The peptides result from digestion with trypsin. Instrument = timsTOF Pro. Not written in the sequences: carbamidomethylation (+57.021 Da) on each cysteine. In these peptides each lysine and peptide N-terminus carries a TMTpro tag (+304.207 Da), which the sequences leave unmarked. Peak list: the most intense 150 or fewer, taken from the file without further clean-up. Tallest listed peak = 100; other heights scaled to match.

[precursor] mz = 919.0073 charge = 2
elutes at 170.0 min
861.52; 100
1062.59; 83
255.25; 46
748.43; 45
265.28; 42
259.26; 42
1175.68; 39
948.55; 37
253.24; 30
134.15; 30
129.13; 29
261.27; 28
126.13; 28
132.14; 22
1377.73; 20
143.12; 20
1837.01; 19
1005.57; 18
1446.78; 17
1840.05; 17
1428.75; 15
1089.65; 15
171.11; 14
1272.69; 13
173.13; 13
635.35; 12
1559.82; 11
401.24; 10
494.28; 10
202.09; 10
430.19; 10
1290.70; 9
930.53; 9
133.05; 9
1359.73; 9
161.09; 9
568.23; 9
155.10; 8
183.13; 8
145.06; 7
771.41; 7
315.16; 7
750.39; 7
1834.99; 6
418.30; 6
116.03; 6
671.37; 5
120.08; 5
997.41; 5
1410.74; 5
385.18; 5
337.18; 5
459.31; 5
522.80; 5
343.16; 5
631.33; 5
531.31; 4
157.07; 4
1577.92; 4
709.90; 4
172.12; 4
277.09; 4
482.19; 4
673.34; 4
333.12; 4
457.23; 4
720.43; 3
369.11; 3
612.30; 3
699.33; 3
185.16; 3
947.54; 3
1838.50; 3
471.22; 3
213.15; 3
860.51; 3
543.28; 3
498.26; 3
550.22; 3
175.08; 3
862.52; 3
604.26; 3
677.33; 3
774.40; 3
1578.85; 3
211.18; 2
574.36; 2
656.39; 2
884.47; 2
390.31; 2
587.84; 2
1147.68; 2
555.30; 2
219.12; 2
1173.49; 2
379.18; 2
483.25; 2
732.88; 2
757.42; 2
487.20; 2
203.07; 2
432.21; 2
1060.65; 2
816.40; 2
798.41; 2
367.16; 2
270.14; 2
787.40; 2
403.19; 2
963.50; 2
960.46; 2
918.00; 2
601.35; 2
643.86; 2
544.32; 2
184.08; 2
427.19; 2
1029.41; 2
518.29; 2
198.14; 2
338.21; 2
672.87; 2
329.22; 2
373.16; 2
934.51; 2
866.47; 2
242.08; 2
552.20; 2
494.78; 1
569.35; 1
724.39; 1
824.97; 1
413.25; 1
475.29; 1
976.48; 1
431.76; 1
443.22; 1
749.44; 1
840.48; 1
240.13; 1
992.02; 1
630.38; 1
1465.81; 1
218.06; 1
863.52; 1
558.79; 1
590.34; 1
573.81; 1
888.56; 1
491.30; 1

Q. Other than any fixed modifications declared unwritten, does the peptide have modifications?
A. No, there is none to report.

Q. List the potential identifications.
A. IGCLLSGGLDSSLVAA
Probability: 99%

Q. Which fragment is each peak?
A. 126.13: reporter ion; 129.13: reporter ion; 132.14: reporter ion; 134.15: reporter ion; 161.09: y(2); 171.11: internal-GL; 172.12: internal-GL M+1; 218.06: internal-GC; 315.16: internal-LSGG; 343.16: internal-GGLD; 390.31: a(1); 418.30: b(1); 635.35: b(3); 748.43: b(4); 749.44: b(4) M+1; 861.52: b(5); 862.52: b(5) M+1; 863.52: b(5) M+2; 930.53: b(6)-H2O; 948.55: b(6); 976.48: y(11); 1005.57: b(7); 1062.59: b(8); 1147.68: a(9); 1175.68: b(9); 1272.69: b(10)-H2O; 1290.70: b(10); 1359.73: b(11)-H2O; 1377.73: b(11); 1559.82: b(13)-H2O

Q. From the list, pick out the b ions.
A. b1, b3, b4, b5, b6, b7, b8, b9, b10 and b11.

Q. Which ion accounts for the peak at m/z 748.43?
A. The peak at m/z 748.43 is the ion b(4), which here means the first 4 residues (IGCL), charge 1+.